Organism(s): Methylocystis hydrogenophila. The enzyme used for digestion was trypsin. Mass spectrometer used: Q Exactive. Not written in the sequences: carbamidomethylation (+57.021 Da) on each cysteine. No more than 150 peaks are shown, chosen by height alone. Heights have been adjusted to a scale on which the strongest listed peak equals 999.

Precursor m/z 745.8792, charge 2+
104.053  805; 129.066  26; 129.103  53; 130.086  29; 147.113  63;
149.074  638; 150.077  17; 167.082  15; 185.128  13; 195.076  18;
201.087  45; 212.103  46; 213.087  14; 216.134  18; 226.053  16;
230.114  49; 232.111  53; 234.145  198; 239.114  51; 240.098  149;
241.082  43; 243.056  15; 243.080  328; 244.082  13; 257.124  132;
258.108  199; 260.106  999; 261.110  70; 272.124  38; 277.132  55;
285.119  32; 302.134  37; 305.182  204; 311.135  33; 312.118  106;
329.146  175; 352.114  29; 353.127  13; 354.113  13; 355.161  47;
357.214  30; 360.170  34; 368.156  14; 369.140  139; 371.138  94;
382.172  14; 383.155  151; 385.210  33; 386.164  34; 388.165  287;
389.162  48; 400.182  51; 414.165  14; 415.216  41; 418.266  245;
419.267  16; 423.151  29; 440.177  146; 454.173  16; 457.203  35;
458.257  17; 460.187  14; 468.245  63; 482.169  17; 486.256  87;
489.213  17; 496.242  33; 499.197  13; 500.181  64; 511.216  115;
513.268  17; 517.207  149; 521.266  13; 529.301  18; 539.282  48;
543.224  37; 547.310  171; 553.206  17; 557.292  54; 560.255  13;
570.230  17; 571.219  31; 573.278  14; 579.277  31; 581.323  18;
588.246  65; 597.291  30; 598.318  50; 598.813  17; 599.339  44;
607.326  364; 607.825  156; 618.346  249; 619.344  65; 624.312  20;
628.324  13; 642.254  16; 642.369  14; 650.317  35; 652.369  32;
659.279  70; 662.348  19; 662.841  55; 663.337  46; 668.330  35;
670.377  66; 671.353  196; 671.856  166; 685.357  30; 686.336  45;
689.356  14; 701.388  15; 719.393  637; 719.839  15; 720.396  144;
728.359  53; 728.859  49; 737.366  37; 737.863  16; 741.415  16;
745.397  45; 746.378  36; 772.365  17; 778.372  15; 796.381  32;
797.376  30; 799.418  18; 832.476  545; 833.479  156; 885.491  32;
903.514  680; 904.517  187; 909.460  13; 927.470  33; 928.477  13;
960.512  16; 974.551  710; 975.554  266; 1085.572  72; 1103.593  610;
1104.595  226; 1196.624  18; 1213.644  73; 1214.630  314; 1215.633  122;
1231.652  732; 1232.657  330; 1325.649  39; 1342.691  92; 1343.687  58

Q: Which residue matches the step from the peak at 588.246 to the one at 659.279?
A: The two peaks differ by 71.033; this matches alanine (A), residue mass 71.037.

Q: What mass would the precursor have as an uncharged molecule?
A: Computed: 1489.744 Da. Method: (m/z − 1.00728) × 2.

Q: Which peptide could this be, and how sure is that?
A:
1. MQQEAALTAELASK 0.99

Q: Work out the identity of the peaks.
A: 104.05 is imm M, 129.10 is y1-18, 130.09 is y1-17, 147.11 is y1, 185.13 is internal-AL, 201.09 is internal-EA, 216.13 is y2-18, 230.11 is internal-QE-28, 232.11 is a2, 234.15 is y2, 240.10 is internal-QE-18, 243.08 is b2-17, 244.08 is b2-17+i, 257.12 is internal-QQ, 258.11 is internal-QE, 260.11 is b2, 261.11 is b2+i, 272.12 is internal-EAA, 302.13 is internal-TAE, 305.18 is y3, 311.14 is internal-QEA-18, 329.15 is internal-QEA, 357.21 is internal-AALT, 360.17 is a3, 368.16 is internal-QQE-18, 371.14 is b3-17, 385.21 is internal-EAAL, 386.16 is internal-QQE, 388.17 is b3, 400.18 is internal-QEAA, 415.22 is internal-LTAE, 418.27 is y4, 419.27 is y4+i, 457.20 is internal-QQEA, 489.21 is a4, 499.20 is b4-18, 500.18 is b4-17, 517.21 is b4, 529.30 is y5-18, 547.31 is y5, 570.23 is b5-18, 571.22 is b5-17, 588.25 is b5, 607.33 is y12-18(2+), 607.83 is y12-18(2+)+i, 618.35 is y6, 619.34 is y6+i, 642.25 is b6-17, 659.28 is b6, 671.35 is y13-18(2+), 671.86 is y13-18(2+)+i, 701.39 is y7-18, 719.39 is y7, 720.40 is y7+i, 737.37 is precursor-17(2+), 737.86 is precursor-17(2+)+i, 772.37 is b7, 832.48 is y8, 833.48 is y8+i, 903.51 is y9, 904.52 is y9+i, 974.55 is y10, 975.55 is y10+i, 1103.59 is y11, 1104.60 is y11+i, 1213.64 is y12-18, 1214.63 is y12-17, 1215.63 is y12-17+i, 1231.65 is y12, 1232.66 is y12+i, 1342.69 is y13-17, 1343.69 is y13-17+i